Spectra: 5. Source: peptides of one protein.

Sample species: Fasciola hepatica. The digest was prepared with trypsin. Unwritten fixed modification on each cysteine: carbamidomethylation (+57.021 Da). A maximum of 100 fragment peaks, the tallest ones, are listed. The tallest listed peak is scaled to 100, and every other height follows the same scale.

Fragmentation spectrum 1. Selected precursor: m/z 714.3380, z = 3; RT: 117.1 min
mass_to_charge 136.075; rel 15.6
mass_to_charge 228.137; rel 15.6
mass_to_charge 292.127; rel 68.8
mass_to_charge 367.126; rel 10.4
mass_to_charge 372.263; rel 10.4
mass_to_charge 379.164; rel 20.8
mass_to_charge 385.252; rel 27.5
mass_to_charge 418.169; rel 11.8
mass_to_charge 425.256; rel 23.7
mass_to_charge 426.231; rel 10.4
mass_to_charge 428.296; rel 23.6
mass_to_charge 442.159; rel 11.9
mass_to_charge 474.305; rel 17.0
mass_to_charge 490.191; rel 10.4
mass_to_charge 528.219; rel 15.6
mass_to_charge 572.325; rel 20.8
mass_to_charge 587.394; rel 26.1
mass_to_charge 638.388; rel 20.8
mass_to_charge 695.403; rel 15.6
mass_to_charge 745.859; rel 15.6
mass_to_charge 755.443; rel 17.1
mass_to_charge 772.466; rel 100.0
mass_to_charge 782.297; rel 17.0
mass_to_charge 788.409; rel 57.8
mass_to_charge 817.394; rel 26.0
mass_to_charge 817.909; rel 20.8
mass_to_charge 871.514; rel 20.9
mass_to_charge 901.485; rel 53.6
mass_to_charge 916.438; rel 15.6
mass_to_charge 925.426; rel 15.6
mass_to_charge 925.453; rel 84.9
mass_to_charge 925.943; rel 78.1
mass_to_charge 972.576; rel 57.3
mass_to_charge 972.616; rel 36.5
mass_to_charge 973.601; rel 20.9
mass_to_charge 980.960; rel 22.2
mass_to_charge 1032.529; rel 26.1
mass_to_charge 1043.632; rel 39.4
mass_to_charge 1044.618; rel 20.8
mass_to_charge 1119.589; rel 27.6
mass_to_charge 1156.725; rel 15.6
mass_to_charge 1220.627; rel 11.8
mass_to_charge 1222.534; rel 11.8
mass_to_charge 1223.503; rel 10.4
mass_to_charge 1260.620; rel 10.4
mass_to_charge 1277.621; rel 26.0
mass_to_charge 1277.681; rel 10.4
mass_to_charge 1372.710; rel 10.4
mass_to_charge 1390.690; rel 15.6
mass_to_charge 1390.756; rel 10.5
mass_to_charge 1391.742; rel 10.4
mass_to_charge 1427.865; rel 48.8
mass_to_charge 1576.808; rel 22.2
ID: YQSEGGELGTSMLSEFLHR (confidence 0.99)
Peak identities: 136.075 (immonium Y) | 292.127 (b2) | 379.164 (b3) | 425.256 (y3) | 490.191 (b4-H2O) | 572.325 (y4) | 788.409 (y6) | 817.394 (y15²⁺) | 901.485 (y7) | 916.438 (y17-H2O²⁺) | 925.453 (y17²⁺) | 980.960 (y18-NH3²⁺) | 1032.529 (y8) | 1220.627 (y10) | 1223.503 (b12-NH3) | 1260.620 (y11-NH3) | 1277.621 (y11) | 1372.710 (y12-H2O) | 1390.690 (y12) | 1576.808 (y14)

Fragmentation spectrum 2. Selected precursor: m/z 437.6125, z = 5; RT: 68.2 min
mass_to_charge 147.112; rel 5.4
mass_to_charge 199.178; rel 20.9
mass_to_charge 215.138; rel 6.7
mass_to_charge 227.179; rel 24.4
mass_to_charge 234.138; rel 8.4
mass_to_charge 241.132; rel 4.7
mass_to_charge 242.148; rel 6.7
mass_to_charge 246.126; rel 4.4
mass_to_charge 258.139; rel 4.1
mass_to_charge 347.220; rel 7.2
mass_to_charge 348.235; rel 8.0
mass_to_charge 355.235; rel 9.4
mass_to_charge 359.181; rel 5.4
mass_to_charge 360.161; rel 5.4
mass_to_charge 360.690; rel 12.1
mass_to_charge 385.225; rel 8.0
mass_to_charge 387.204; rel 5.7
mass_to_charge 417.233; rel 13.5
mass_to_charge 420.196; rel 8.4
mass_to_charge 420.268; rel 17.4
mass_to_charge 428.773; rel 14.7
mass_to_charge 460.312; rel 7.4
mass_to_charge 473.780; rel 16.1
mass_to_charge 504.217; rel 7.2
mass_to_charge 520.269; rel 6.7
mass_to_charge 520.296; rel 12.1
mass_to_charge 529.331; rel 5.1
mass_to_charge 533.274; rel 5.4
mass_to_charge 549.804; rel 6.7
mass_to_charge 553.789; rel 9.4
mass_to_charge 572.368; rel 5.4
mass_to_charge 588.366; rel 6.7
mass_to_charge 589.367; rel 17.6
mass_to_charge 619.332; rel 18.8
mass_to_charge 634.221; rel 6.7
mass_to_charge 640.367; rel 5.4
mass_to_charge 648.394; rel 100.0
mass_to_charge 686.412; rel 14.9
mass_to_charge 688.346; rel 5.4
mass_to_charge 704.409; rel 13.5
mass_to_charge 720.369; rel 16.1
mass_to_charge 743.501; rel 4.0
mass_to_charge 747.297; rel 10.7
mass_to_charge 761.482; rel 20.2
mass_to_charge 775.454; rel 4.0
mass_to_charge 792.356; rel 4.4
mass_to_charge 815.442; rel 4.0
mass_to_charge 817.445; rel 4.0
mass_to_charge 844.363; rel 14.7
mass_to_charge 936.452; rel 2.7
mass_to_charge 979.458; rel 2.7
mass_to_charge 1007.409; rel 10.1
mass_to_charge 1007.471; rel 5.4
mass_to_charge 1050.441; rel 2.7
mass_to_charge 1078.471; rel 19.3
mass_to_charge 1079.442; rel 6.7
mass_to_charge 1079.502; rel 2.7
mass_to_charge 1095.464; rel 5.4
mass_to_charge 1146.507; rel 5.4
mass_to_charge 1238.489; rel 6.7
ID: DCSDRLPYACLITPHHTK (confidence 0.99)
Peak identities: 147.112 (y1) | 360.690 (y6²⁺) | 385.225 (y3) | 387.204 (int. CLI) | 417.233 (y7²⁺) | 473.780 (y8²⁺) | 504.217 (b8²⁺) | 553.789 (y9²⁺) | 619.332 (y5) | 634.221 (b5) | 720.369 (y6) | 747.297 (b6) | 815.442 (y7-H2O) | 844.363 (b7) | 1007.409 (b8) | 1078.471 (b9) | 1238.489 (b10)

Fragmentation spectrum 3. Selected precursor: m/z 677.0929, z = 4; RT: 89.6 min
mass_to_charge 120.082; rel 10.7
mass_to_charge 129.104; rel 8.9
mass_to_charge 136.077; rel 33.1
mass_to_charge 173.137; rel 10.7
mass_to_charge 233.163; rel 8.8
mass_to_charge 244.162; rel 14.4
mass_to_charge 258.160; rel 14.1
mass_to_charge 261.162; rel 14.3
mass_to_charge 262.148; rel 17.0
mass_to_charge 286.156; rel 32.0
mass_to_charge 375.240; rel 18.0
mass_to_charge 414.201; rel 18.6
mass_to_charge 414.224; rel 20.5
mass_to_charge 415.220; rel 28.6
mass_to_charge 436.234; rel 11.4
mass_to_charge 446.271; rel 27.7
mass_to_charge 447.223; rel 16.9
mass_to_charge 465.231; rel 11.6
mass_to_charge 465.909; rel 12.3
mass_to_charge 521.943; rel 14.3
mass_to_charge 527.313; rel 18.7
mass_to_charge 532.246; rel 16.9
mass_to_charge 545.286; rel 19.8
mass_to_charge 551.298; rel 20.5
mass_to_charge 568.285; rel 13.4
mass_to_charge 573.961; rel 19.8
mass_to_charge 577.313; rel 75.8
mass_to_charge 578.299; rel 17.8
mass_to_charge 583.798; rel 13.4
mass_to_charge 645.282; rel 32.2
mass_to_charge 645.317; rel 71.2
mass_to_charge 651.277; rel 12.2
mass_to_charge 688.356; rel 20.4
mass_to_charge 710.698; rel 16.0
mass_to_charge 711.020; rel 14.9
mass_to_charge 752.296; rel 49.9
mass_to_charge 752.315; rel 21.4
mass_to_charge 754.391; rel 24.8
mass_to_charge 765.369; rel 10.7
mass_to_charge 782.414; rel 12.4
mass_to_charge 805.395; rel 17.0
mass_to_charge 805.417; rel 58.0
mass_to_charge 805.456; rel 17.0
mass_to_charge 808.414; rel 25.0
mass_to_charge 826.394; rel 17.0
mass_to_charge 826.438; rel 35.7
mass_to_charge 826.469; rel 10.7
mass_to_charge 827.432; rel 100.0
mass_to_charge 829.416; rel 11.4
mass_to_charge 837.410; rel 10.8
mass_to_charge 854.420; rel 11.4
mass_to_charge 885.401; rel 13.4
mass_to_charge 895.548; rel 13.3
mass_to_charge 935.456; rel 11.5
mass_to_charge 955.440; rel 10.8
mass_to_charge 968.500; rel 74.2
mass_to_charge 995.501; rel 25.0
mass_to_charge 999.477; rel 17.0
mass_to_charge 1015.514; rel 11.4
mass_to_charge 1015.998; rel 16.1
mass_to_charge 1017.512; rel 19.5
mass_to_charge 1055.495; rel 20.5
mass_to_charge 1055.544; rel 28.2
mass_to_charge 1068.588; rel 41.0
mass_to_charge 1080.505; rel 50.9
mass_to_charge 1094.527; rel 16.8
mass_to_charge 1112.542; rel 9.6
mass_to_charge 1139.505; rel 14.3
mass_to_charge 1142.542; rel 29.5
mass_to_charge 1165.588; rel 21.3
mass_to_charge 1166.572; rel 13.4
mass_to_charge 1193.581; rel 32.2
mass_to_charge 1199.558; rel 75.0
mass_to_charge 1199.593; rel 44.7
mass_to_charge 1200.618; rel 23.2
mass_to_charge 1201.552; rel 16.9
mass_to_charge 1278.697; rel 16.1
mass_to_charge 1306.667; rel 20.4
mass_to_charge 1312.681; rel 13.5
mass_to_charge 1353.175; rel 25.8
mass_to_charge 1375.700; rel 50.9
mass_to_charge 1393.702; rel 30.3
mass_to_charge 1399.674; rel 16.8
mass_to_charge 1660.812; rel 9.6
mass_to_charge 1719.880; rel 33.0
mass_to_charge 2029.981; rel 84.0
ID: RAERPM(+15.99)EGHLLSIGSSYEVMALSR (confidence 0.99)
Peak identities: 136.077 (immonium Y) | 262.148 (y2) | 375.240 (y3) | 436.234 (b11³⁺) | 446.271 (y4) | 465.231 (b12³⁺) | 521.943 (b14³⁺) | 532.246 (b9-NH3²⁺) | 577.313 (y5) | 645.317 (b11-NH3²⁺) | 688.356 (b12-H2O²⁺) | 782.414 (b14²⁺) | 805.417 (y7) | 968.500 (y8) | 1080.505 (b9) | 1142.542 (y10) | 1165.588 (a10) | 1166.572 (y21-NH3²⁺) | 1193.581 (b10) | 1199.558 (y11) | 1306.667 (b11) | 1312.681 (y12) | 1353.175 (precursor²⁺) | 1375.700 (b12-H2O) | 1393.702 (b12) | 1399.674 (y13) | 1719.880 (b16-H2O) | 2029.981 (b18)

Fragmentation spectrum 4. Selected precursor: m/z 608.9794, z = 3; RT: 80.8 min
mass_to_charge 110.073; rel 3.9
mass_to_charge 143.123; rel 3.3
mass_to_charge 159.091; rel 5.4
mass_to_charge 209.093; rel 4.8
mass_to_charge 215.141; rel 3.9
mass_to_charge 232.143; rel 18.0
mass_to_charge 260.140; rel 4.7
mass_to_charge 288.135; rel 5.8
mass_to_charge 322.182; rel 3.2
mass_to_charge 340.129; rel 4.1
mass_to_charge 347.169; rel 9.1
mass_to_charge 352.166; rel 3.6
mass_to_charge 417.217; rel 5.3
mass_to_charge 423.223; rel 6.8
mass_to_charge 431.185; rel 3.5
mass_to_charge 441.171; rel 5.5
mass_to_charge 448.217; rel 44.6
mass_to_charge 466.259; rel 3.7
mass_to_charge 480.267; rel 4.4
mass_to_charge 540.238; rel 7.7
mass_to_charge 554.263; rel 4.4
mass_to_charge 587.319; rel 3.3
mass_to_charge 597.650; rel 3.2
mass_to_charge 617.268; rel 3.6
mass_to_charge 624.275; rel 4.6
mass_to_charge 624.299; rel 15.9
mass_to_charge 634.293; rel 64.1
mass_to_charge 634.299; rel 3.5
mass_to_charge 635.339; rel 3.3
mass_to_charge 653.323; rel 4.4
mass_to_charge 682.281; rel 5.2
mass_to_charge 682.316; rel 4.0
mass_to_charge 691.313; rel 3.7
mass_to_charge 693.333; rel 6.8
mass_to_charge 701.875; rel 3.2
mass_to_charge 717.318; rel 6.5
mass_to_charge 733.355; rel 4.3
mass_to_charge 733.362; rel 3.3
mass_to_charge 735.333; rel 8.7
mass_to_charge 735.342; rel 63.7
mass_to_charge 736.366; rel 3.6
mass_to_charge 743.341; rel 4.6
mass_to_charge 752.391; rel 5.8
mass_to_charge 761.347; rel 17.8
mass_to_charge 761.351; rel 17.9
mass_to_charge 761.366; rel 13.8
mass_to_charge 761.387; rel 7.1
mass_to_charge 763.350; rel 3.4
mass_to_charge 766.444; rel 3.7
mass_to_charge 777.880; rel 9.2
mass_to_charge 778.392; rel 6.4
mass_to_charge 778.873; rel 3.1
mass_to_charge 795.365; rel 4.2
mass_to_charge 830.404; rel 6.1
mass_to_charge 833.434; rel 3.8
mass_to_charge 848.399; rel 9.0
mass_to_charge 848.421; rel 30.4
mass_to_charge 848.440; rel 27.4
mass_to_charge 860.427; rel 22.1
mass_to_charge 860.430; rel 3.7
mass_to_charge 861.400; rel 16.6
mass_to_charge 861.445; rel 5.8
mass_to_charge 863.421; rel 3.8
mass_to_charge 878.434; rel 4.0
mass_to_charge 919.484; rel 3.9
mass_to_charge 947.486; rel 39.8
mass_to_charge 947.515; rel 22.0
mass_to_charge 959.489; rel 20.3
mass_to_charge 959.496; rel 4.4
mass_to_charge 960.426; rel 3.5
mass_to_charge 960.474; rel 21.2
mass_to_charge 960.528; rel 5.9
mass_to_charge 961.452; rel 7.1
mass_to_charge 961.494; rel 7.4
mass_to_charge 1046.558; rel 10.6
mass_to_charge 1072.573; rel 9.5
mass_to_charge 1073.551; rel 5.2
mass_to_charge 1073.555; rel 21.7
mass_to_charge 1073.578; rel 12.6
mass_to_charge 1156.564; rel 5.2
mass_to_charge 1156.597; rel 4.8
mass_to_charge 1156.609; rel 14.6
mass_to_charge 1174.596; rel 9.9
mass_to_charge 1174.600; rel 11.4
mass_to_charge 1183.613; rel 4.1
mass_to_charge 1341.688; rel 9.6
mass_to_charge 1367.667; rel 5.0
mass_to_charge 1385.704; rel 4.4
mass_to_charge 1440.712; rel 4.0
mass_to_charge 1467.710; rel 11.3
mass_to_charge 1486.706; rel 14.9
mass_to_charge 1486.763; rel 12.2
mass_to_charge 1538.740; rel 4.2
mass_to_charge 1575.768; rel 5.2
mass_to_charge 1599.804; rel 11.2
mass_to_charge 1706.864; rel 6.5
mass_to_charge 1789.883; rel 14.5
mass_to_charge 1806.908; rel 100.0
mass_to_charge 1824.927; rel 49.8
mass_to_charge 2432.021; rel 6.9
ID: QPITSDHVVLTWTDGR (confidence 0.99)
Peak identities: 110.073 (immonium H) | 159.091 (immonium W) | 209.093 (b2-NH3) | 232.143 (y2) | 260.140 (int. TW-CO) | 288.135 (int. TW) | 322.182 (b3-NH3) | 347.169 (y3) | 423.223 (b4-NH3) | 431.185 (y4-NH3) | 441.171 (int. TSDH) | 448.217 (y4) | 587.319 (b11-H2O²⁺) | 617.268 (y5-NH3) | 624.299 (b6-H2O) | 634.293 (y5) | 693.333 (y12²⁺) | 717.318 (y6-H2O) | 735.342 (y6) | 761.351 (b7-H2O) | 830.404 (y7-H2O) | 848.421 (y7) | 860.427 (b8-H2O) | 861.400 (b8-NH3) | 878.434 (b8) | 947.486 (y8) | 959.496 (b9-H2O) | 960.474 (b9-NH3) | 1046.558 (y9) | 1072.573 (b10-H2O) | 1073.555 (b10-NH3) | 1073.578 (b10-H2O 13C) | 1174.600 (b11-NH3) | 1183.613 (y10) | 1367.667 (y12-H2O) | 1385.704 (y12) | 1486.706 (y13) | 1575.768 (b14-H2O) | 1599.804 (y14) | 1824.927 (precursor)

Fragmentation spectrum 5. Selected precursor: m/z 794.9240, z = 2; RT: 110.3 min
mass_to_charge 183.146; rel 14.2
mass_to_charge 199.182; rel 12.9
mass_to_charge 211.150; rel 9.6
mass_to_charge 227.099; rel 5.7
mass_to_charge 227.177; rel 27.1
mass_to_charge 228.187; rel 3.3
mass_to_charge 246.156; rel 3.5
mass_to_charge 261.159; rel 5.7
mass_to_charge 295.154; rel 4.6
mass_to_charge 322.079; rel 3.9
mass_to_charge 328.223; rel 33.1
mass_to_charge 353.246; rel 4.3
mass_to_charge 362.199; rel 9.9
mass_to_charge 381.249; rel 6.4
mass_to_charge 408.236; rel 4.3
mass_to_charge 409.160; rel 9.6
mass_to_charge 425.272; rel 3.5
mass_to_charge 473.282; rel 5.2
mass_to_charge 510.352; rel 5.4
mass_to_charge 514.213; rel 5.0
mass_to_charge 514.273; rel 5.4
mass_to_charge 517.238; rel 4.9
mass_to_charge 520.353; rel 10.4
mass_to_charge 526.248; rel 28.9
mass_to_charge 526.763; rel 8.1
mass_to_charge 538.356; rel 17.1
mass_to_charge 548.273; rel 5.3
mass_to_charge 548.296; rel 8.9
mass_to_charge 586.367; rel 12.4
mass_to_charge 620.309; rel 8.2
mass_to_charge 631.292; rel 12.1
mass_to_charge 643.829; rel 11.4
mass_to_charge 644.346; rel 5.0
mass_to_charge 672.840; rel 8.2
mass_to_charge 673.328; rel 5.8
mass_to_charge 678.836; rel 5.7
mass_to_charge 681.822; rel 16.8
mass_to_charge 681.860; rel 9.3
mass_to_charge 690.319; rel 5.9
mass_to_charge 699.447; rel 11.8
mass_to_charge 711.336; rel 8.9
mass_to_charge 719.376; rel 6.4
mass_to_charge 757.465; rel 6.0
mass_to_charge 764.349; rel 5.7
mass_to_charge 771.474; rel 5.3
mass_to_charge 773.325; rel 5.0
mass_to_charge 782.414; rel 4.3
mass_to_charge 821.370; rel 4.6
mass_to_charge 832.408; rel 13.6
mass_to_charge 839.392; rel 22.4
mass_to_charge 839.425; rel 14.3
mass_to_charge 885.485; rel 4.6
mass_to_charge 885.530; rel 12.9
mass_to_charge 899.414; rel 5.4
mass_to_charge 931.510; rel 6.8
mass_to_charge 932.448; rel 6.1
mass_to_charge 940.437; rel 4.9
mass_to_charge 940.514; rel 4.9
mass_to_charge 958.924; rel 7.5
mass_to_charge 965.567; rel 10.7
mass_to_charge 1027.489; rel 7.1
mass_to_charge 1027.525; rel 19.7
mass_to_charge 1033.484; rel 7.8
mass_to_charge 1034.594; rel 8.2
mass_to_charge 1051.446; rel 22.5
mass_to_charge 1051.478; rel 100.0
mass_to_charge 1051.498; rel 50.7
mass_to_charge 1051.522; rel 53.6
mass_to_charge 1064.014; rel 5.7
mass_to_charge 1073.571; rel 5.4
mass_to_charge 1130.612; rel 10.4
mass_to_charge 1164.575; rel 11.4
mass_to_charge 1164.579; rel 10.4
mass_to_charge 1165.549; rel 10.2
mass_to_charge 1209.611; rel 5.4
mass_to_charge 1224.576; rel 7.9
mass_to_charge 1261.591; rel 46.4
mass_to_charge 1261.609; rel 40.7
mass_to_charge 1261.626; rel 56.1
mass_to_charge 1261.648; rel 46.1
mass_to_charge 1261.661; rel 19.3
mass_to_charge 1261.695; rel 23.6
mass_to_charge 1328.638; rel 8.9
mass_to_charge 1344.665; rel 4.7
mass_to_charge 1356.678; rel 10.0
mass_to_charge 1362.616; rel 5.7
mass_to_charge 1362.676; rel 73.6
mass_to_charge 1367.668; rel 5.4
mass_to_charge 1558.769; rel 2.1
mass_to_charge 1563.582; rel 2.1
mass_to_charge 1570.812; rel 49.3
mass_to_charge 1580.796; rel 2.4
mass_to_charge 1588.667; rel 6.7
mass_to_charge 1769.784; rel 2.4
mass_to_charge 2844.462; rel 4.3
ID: LLTPLPDGAYWTGGK (confidence 0.99)
Peak identities: 199.182 (a2) | 227.177 (b2) | 261.159 (y3) | 328.223 (b3) | 362.199 (y4) | 425.272 (b4) | 517.238 (y10-H2O²⁺) | 520.353 (b5-H2O) | 526.248 (y10²⁺) | 538.356 (b5) | 548.273 (y5) | 672.840 (y13-H2O²⁺) | 673.328 (y13-NH3²⁺) | 711.336 (y6) | 839.392 (y8) | 1033.484 (y10-H2O) | 1051.478 (y10) | 1164.575 (y11) | 1209.611 (b11-H2O) | 1261.626 (y12) | 1344.665 (y13-H2O) | 1362.676 (y13)

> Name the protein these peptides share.
Uncharacterized protein (D915_007343, A0A2H1C3K8).

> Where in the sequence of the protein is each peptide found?
YQSEGGELGTSMLSEFLHR (121-139), RAERPMEGHLLSIGSSYEVMALSR (151-174), LLTPLPDGAYWTGGK (175-189), QPITSDHVVLTWTDGR (200-215), DCSDRLPYACLITPHHTK (253-270).

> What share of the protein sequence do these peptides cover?
92 of 436 residues (21%).